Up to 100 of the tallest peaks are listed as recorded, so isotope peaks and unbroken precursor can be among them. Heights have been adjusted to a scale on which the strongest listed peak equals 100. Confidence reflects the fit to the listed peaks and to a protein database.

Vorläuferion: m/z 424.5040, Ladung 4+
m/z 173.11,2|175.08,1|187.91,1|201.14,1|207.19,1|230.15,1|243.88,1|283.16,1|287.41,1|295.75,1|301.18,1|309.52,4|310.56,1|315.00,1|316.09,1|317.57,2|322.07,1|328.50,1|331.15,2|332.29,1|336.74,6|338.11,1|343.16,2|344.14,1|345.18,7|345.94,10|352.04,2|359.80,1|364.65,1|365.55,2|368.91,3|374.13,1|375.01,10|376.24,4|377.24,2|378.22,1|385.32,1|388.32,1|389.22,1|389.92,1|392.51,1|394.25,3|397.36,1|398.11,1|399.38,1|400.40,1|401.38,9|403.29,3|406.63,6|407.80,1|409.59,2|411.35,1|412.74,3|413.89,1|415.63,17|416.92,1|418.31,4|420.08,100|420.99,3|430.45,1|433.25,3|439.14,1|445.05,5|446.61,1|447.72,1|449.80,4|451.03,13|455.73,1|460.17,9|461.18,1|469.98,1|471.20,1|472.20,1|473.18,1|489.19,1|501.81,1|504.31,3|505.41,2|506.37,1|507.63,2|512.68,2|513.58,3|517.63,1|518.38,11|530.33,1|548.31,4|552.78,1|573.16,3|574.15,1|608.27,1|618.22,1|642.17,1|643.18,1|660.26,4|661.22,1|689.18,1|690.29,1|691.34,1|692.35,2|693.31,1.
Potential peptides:
1) (tmt)-DVK(tmt)PHSLDGLR (prob. 99%)
PTMs: a TMT 6/10/11-plex tag on the N-terminus and a TMT 6/10/11-plex tag on K3 | Chemical formula: C69[13C]8H129N19[15N]2O21 | Monoisotopic mass: 1693.9881 Da | Error: -0.7 ppm | Explained intensity: 53% | Bond coverage: 5 of 10 | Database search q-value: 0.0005 | From protein: Transmembrane 9 superfamily member 1 (Tm9sf1, Q9DBU0) | Location: 183-193 | Organism: Mus musculus | Precursor neutral mass: 1693.987 Da
Ions assigned: 345.94 is b5^3, 375.01 is b6^3, 401.38 is b3^2, 420.08 is parent-18^4, 449.80 is b4^2, 451.03 is y10^3 or b8^3, 460.17 is y4, 461.18 is y4+i, 518.38 is b5^2, 660.26 is y6, 661.22 is y6+i

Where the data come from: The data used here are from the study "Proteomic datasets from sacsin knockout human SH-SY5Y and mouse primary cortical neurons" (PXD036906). Species of origin: Mus musculus. The proteins were cleaved with trypsin. Fragmentation by CID. Fragment masses are of low resolution, good to about 0.5 m/z.